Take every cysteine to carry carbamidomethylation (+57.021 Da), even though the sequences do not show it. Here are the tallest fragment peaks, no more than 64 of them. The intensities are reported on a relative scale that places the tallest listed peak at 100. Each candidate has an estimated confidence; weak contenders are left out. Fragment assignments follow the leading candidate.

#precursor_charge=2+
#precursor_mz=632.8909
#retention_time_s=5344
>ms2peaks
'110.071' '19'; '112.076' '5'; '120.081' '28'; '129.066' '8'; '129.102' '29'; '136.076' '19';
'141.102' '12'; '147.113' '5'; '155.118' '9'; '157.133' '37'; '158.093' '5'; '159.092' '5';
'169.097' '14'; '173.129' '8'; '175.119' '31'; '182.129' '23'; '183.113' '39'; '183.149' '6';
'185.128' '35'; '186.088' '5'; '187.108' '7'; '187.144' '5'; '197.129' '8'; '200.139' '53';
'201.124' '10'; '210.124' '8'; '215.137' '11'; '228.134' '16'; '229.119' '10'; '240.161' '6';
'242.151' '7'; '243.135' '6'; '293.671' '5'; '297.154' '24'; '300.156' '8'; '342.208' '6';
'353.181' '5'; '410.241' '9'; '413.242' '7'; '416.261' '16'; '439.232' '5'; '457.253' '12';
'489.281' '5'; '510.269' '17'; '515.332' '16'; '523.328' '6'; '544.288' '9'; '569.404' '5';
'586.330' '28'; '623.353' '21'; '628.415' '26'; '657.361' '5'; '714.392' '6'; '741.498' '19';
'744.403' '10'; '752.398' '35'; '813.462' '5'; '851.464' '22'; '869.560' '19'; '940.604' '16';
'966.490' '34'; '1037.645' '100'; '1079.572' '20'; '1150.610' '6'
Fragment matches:
m/z 175.119: y1
m/z 416.261: y4
m/z 515.332: y5
m/z 628.415: y6
m/z 741.498: y7
m/z 869.560: y8
m/z 1037.645: y10
m/z 228.134: b2
m/z 158.093: y1-NH3
m/z 210.124: b2-H2O
m/z 200.139: a2
m/z 242.151: int(GAL)
m/z 297.154: int(PAQ)
m/z 410.241: int(PAQL)
m/z 523.328: int(PAQLL)
Potential peptides:
- QVPAQLLVGALR (0.99)
PTMs: none
Formula: C57H101N17O15
Protein match: Monocyte differentiation antigen CD14 (CD14, P08571)
Location: 100-111
Peptide ends: one end was not made by the enzyme

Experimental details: The sample was prepared from Homo sapiens. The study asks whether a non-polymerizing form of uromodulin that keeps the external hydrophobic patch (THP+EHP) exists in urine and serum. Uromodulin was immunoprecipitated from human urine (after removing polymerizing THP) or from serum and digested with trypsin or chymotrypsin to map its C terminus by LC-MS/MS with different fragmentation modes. Experimental condition: material: urine; method: Orbitrap Exploris 480, FAIMS 3 compensation voltages, 180 min gradient. The protease used was trypsin. The peptide ions were fragmented by HCD.